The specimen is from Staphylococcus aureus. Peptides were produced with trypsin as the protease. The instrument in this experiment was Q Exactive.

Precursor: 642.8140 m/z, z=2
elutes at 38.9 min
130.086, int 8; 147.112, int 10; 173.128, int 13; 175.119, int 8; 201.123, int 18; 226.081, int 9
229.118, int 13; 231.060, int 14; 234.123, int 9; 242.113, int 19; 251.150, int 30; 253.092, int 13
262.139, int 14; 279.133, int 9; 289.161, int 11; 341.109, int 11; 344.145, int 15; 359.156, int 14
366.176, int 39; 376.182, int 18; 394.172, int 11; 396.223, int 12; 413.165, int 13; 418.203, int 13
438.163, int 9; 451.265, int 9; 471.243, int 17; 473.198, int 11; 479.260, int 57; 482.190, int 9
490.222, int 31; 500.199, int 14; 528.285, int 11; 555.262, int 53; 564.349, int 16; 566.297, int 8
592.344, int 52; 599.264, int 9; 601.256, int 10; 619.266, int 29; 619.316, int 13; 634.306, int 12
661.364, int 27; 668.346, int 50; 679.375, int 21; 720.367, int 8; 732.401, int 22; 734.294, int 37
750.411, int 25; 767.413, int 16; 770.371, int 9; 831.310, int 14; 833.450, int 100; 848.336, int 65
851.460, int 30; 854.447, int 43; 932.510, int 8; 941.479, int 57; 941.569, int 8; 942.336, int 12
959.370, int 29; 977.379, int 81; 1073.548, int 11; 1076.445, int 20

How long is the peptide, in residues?
Residues: 11.

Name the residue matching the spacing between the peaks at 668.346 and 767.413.
A difference of 99.067 is observed; it matches valine (V), residue mass 99.068.

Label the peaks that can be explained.
y1+ 175.12
b2+ 231.06
y2+ 289.16
b3+ 344.15
b4-H2O+ 413.17
y3+ 418.20
y8++ 471.24
b5-H2O+ 500.20
y4+ 555.26
b6-H2O+ 599.26
y5+ 668.35
y6+ 767.41
y7+ 854.45
y8+ 941.48

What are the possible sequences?
1) DDLSSVLHENR	0.99
Probable second peptide in the scan: IHDLISATVENDENNDK [z=3] - y1+ 147.11, b2+ 251.15, y2+ 262.14, b3+ 366.18, y3+ 376.18, b4+ 479.26, y4+ 490.22, b5+ 592.34, y5+ 619.27, b6+ 679.38, y6+ 734.29, b7+ 750.41, y7+ 848.34, b8+ 851.46, y8+ 977.38, y9+ 1076.45